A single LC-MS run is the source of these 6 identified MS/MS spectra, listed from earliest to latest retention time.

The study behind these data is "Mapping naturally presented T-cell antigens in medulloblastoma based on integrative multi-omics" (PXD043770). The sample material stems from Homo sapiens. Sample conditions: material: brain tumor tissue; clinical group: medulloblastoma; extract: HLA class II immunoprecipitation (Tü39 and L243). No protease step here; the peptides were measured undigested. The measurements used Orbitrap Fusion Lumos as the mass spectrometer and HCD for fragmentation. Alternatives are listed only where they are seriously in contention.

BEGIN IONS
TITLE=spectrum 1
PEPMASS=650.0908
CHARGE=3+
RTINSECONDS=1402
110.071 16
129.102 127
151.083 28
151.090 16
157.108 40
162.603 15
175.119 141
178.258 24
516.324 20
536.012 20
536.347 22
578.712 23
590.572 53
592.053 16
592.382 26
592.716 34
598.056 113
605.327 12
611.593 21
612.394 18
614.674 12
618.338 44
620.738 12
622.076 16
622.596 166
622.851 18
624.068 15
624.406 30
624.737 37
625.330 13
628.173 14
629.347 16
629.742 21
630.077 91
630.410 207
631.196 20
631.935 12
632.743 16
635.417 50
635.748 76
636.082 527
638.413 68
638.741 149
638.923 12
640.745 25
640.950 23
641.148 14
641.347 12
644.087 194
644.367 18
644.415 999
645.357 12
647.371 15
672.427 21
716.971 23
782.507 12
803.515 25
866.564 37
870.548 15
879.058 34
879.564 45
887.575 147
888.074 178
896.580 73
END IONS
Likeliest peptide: ITKPAIRRLARRGGVKR
P(correct): 0.90
Calculated monoisotopic mass: 1947.2442 Da | Share of listed intensity explained: 51% | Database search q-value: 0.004 | From protein: Histone H4 (H4C1, P62805) | Location: 30-46 | Precursor neutral mass: 1947.251 Da
Peak assignments: 157.11 -> y1-18 | 175.12 -> y1 | 516.32 -> y5 | 536.01 -> y14^3 | 536.35 -> y14^3 M+1 | 578.71 -> y15^3 | 612.39 -> y16^3 | 624.41 -> b6 | 630.41 -> b11-17^2 | 638.92 -> b11^2 | 644.09 -> precursor-18^3 | 644.42 -> precursor-17^3 | 672.43 -> y6 | 716.97 -> b12^2 | 803.52 -> y14^2 | 879.06 -> b16-17^2 | 879.56 -> b16-17^2 M+1 | 887.58 -> b16^2 | 888.07 -> b16^2 M+1

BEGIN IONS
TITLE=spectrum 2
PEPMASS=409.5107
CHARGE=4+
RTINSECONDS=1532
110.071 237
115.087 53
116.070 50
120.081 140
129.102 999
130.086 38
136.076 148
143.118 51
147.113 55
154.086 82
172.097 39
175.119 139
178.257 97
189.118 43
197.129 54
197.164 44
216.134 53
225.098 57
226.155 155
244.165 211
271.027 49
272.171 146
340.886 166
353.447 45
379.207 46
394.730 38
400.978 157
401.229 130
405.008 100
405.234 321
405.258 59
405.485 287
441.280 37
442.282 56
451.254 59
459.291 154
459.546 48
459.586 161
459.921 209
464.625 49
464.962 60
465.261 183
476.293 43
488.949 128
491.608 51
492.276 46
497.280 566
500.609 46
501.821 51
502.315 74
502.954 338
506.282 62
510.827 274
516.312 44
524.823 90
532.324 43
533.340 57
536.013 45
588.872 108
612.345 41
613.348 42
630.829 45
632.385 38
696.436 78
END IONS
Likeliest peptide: RLIKRFSFKSKPK
P(correct): 0.90
Calculated monoisotopic mass: 1634.0144 Da | Share of listed intensity explained: 32% | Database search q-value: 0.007 | From protein: Phospholipid transfer protein C2CD2L (C2CD2L, O14523) | Location: 685-697 | Precursor neutral mass: 1634.014 Da
Peak assignments: 120.08 -> immonium F | 129.10 -> y1-18 | 130.09 -> y1-17 | 147.11 -> y1 | 226.16 -> y2-18 | 244.17 -> y2 | 405.01 -> precursor-18^4 | 405.26 -> precursor-17^4 | 441.28 -> y4-18 | 442.28 -> b7-18^2 | 459.29 -> y4 | 464.63 -> b11^3 | 464.96 -> b11^3 M+1 | 516.31 -> b8-17^2 | 524.82 -> b8^2 | 588.87 -> b9^2 | 632.39 -> b10^2 | 696.44 -> b11^2

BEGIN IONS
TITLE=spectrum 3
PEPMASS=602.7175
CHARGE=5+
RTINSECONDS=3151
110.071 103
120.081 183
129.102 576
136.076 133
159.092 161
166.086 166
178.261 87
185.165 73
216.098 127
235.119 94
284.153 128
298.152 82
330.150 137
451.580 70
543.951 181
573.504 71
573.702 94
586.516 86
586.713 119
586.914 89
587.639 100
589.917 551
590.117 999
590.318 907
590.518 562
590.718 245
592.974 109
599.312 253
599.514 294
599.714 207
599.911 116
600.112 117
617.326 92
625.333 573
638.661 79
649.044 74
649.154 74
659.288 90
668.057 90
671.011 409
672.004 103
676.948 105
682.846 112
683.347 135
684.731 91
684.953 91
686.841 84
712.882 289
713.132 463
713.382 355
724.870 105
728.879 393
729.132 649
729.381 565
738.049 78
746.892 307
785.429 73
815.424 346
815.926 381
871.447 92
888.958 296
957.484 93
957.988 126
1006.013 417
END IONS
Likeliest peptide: PSRNGM[Oxidation]VLKPHFHKDWQRRVATWF
P(correct): 0.90
Calculated monoisotopic mass: 3008.5457 Da | Share of listed intensity explained: 59% | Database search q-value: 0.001 | From protein: Large ribosomal subunit protein eL13 (RPL13, P26373) | Location: 3-26 | Precursor neutral mass: 3008.551 Da
Peak assignments: 110.07 -> immonium H | 120.08 -> immonium F | 159.09 -> immonium W | 166.09 -> y1 | 330.15 -> b6^2 | 543.95 -> y12^3 | 587.64 -> b15^3 | 589.92 -> precursor-64^5 | 590.12 -> precursor-64^5 M+1 | 590.32 -> precursor-64^5 M+2 | 590.52 -> precursor-64^5 M+3 | 592.97 -> y13^3 | 599.31 -> precursor-17^5 | 599.51 -> precursor-17^5 M+1 | 599.71 -> precursor-17^5 M+2 | 599.91 -> precursor-17^5 M+3 | 617.33 -> b11^2 | 625.33 -> y9^2 | 638.66 -> y14^3 | 659.29 -> b6 | 671.01 -> y15^3 | 682.85 -> y10^2 | 683.35 -> y10^2 M+1 | 746.89 -> y11^2 | 815.42 -> y12^2 | 815.93 -> y12^2 M+1 | 871.45 -> b8 | 888.96 -> y13^2 | 957.48 -> y14^2 | 957.99 -> y14^2 M+1 | 1006.01 -> y15^2

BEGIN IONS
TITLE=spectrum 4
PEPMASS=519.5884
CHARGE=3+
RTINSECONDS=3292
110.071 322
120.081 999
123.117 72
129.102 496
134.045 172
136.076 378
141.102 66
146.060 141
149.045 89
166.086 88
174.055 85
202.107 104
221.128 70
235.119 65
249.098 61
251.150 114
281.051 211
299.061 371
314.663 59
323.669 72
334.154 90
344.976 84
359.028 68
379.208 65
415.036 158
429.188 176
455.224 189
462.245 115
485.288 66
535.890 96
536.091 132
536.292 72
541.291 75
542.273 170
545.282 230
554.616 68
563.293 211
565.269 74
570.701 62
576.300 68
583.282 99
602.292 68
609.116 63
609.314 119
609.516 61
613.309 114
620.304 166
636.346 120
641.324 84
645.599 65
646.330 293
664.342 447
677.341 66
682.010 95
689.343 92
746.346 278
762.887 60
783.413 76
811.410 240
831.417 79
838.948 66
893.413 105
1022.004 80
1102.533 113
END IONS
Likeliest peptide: SRFATTFYQHLAD
P(correct): 0.99
Calculated monoisotopic mass: 1555.7419 Da | Share of listed intensity explained: 56% | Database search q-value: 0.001 | From protein: Antithrombin-III (SERPINC1, P01008) | Location: 88-100 | Precursor neutral mass: 1555.743 Da
Peak assignments: 110.07 -> immonium H | 120.08 -> immonium F | 134.05 -> y1 | 136.08 -> immonium Y | 251.15 -> HL internal | 323.67 -> b6-18^2 | 379.21 -> QHL internal | 429.19 -> YQH internal | 455.22 -> y4 | 462.25 -> b4 | 542.27 -> YQHL internal | 545.28 -> b5-18 | 563.29 -> b5 | 565.27 -> y5-18 | 583.28 -> y5 | 620.30 -> b10^2 | 636.35 -> a6 | 646.33 -> b6-18 | 664.34 -> b6 | 746.35 -> y6 | 783.41 -> a7 | 811.41 -> b7 | 893.41 -> y7 | 1102.53 -> b9

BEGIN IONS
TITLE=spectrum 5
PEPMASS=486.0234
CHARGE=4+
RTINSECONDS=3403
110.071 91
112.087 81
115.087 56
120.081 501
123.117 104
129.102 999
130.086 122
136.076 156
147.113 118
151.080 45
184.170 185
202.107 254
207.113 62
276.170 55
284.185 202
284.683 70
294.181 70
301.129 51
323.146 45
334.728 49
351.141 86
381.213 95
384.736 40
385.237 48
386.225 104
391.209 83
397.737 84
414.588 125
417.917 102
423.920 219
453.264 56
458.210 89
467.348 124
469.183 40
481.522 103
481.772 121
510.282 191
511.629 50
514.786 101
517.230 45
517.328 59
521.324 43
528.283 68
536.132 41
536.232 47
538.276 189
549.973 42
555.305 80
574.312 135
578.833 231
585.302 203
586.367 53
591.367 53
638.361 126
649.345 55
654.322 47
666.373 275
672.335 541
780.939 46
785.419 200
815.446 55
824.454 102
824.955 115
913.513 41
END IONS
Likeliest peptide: RFSFKKSFKLSGFSFK
P(correct): 0.99
Calculated monoisotopic mass: 1940.0672 Da | Share of listed intensity explained: 68% | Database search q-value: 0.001 | From protein: Myristoylated alanine-rich C-kinase substrate (MARCKS, P29966) | Location: 157-172 | Precursor neutral mass: 1940.064 Da
Peak assignments: 112.09 -> immonium R-17 | 120.08 -> immonium F | 129.10 -> y1-18 | 130.09 -> y1-17 | 147.11 -> y1 | 276.17 -> y2-18 | 294.18 -> y2 | 381.21 -> y3 | 386.23 -> b9^3 | 391.21 -> b3 | 397.74 -> b6^2 | 423.92 -> b10^3 | 481.52 -> precursor-18^4 | 481.77 -> precursor-17^4 | 510.28 -> a4 | 514.79 -> b8^2 | 528.28 -> y4 | 538.28 -> b4 | 549.97 -> b14^3 | 574.31 -> y10^2 | 578.83 -> b9^2 | 585.30 -> y5 | 638.36 -> y11^2 | 649.35 -> b5-17 | 654.32 -> y6-18 | 666.37 -> b5 | 672.34 -> y6 | 780.94 -> b13^2 | 785.42 -> y7 | 815.45 -> b14-18^2 | 824.45 -> b14^2 | 824.96 -> b14^2 M+1 | 913.51 -> y8

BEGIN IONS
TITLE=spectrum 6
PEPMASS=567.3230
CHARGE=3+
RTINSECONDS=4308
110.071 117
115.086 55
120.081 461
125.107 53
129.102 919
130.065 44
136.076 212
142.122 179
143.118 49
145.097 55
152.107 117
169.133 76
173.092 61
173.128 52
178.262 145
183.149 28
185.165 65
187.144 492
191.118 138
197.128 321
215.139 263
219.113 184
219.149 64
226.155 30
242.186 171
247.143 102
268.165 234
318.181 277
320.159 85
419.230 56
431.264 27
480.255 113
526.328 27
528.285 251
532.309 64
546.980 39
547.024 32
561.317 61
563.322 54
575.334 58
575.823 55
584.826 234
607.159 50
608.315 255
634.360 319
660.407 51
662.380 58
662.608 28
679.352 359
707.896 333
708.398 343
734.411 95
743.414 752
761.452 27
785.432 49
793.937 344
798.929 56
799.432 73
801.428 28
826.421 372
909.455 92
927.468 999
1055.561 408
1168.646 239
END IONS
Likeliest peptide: LTAFVLKTFAQARAY
P(correct): 0.99
Calculated monoisotopic mass: 1698.9457 Da | Share of listed intensity explained: 78% | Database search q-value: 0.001 | From protein: Alpha-2-macroglobulin (A2M, P01023) | Location: 1041-1055 | Precursor neutral mass: 1698.947 Da
Peak assignments: 120.08 -> immonium F | 136.08 -> immonium Y | 145.10 -> TA-28 internal | 173.09 -> TA internal | 187.14 -> a2 | 191.12 -> AF-28 internal | 197.13 -> b2-18 | 215.14 -> b2 | 219.11 -> AF internal | 219.15 -> FV-28 internal | 242.19 -> LK internal | 247.14 -> FV internal | 268.17 -> b3-18 | 318.18 -> AFV internal | 320.16 -> TAF internal | 419.23 -> TAFV internal | 431.26 -> AFVL internal | 480.26 -> y4 | 528.29 -> y9^2 | 532.31 -> b5 | 561.32 -> precursor-18^3 | 575.82 -> y10-18^2 | 584.83 -> y10^2 | 608.32 -> y5 | 634.36 -> y11^2 | 679.35 -> y6 | 707.90 -> y12^2 | 708.40 -> y12^2 M+1 | 734.41 -> y13-18^2 | 743.41 -> y13^2 | 793.94 -> y14^2 | 826.42 -> y7 | 909.46 -> y8-18 | 927.47 -> y8 | 1055.56 -> y9 | 1168.65 -> y10